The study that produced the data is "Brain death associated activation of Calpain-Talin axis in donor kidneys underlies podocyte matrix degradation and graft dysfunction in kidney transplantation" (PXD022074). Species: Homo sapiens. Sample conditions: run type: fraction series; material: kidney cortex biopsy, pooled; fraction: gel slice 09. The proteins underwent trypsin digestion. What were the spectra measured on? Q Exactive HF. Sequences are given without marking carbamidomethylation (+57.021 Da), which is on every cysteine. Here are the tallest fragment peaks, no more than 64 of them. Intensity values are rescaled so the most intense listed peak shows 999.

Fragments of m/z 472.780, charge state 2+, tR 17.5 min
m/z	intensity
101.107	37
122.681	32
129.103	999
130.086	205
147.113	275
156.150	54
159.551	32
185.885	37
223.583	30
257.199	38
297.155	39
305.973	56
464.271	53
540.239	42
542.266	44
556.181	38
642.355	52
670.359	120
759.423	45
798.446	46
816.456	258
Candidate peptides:
  KGQENLKK	high
Backbone bonds with an ion: 4 of 7; Neutral mass: 943.545 Da; Order not fixed by the main ion series: Q3-L6
Ion assignments:
101.107	37	a1
122.681	32	?
129.103	999	y1-H2O
130.086	205	y1-NH3
147.113	275	y1
156.150	54	?
159.551	32	?
185.885	37	?
223.583	30	?
257.199	38	y2-H2O
297.155	39	b3-NH3
305.973	56	?
464.271	53	prec-NH3++
540.239	42	b5-NH3
542.266	44	?
556.181	38	?
642.355	52	a6
670.359	120	b6
759.423	45	y6
798.446	46	b7
816.456	258	y7